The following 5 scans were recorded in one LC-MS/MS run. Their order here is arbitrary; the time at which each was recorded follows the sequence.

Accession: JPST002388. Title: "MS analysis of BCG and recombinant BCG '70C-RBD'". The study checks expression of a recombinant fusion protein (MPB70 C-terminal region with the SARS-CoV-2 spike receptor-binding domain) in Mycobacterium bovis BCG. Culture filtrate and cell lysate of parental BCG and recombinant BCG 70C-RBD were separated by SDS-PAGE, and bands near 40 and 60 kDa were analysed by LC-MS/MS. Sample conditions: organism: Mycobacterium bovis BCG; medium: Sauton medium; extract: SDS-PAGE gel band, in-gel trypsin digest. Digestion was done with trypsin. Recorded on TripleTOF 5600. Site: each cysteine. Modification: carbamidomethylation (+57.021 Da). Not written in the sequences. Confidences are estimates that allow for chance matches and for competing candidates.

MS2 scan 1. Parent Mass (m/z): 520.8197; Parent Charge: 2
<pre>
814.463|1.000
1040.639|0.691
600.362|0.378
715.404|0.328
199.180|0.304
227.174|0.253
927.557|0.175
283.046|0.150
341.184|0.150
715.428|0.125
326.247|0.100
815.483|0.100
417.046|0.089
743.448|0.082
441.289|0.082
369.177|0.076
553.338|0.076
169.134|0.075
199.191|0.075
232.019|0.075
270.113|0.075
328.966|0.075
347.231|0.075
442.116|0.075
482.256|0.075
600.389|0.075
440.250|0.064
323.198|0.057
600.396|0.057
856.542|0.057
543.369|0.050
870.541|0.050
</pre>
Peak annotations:
347.231,y3+
600.362,y6+
715.404,y7+
814.463,y8+
927.557,y9+
227.174,b2+
326.247,b3+
199.180,a2+
1040.639,p+
369.177,internal VDGP
Putative peptide: LLVDGPVLSK
Match probability: 0.99
RT: 20.7 min

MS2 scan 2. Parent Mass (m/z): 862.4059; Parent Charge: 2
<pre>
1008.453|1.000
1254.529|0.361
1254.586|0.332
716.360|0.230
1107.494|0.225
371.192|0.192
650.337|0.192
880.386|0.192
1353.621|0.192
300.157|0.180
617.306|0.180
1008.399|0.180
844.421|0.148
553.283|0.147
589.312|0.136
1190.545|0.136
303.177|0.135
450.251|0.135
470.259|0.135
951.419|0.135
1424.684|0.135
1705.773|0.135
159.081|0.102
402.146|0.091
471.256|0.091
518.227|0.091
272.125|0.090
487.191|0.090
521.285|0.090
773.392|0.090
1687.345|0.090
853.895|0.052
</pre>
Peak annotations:
303.177,y2+
450.251,y3+
521.285,y4+
650.337,y5+
880.386,y7+
951.419,y8+
1008.453,y9+
1107.494,y10+
1254.529,y11+
1353.621,y12+
300.157,b3+
371.192,b4+
470.259,b5+
617.306,b6+
716.360,b7+
773.392,b8+
844.421,b9+
1190.545,y11-CH4SO+
853.895,p-NH3++
Putative peptide: GELAVM(+15.99)VGADDEAFQR
Match probability: 0.99
RT: 21.2 min

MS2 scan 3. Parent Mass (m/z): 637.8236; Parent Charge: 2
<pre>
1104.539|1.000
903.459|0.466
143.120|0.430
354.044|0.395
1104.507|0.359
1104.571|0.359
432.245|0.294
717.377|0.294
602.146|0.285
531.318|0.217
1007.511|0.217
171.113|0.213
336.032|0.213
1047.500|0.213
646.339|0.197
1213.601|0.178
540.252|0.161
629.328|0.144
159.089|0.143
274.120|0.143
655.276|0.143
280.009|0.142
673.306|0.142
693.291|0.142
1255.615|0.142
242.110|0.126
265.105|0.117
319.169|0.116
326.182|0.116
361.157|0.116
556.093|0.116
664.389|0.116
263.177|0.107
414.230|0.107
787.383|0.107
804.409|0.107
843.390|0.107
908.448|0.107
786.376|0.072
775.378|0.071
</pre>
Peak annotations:
432.245,y4+
531.318,y5+
646.339,y6+
717.377,y7+
903.459,y8+
1047.500,y10+
1104.539,y11+
171.113,b2+
843.390,b9+
414.230,y4-H2O+
540.252,b6-H2O+
143.120,a2+
274.120,internal SW
159.089,Imm-W
Putative peptide: AVGGSWADVLDGK
Match probability: 0.99
RT: 24.9 min

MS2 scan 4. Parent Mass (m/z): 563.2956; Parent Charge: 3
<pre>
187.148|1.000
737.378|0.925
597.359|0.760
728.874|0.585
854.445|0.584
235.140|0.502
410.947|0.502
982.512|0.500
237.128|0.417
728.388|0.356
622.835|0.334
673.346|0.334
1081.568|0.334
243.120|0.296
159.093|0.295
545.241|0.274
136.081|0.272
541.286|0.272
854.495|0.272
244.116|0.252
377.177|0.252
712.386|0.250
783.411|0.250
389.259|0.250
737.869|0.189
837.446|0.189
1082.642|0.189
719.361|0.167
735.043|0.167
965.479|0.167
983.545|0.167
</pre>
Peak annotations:
712.386,y6+
783.411,y7+
854.445,y8+
982.512,y9+
1081.568,y10+
541.286,y10++
673.346,y12++
737.378,y13++
965.479,y9-NH3+
728.874,y13-NH3++
Putative peptide: TLQTYVQAADHALTR
Match probability: 0.99
RT: 23.4 min

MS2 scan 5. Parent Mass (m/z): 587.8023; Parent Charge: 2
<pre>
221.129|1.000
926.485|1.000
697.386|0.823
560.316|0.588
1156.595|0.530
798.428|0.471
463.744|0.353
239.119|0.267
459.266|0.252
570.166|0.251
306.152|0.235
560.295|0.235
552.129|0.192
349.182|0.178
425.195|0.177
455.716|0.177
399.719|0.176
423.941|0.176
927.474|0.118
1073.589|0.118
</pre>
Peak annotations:
459.266,y4+
560.316,y5+
697.386,y6+
798.428,y7+
399.719,y7++
926.485,y9+
463.744,y9++
221.129,a2+
Putative peptide: TFGATHTVNAR
Match probability: 0.99
RT: 11.3 min